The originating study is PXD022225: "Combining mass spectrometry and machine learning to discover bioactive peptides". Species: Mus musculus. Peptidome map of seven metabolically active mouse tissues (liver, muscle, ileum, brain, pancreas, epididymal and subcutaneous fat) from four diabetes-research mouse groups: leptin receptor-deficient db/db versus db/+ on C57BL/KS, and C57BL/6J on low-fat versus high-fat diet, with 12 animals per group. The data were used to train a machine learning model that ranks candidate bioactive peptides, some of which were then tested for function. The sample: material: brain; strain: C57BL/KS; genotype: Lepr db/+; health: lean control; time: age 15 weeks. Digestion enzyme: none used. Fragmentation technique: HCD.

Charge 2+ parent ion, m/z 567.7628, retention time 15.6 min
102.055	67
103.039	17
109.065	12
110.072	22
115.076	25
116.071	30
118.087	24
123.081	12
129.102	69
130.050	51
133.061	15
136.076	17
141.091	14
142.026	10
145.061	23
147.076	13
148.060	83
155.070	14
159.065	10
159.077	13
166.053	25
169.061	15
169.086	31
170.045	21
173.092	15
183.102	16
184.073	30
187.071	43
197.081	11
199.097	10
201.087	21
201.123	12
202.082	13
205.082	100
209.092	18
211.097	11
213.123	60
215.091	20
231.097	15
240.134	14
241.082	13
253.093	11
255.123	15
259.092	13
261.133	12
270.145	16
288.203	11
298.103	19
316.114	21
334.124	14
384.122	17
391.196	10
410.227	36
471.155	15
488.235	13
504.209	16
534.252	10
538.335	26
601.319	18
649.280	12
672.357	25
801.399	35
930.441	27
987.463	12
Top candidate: KETELAEEGE [99%]
Modified residues: none; Calculated mass: 1133.5088 Da; Error: +2.0 ppm; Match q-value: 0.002; Protein's organism: Mus musculus; Residues the ladder does not order: K1-E4
Assignments: 205.08 [y2]; 148.06 [y1]; 102.06 [imm(E)]; 130.05 [y1-18]; 187.07 [y2-18]; 801.40 [b7]; 930.44 [b8]; 672.36 [b6]; 316.11 [y3-18]; 601.32 [b5]; 334.12 [y3]; 240.13 [b2-18]; 488.24 [b4]; 987.46 [b9]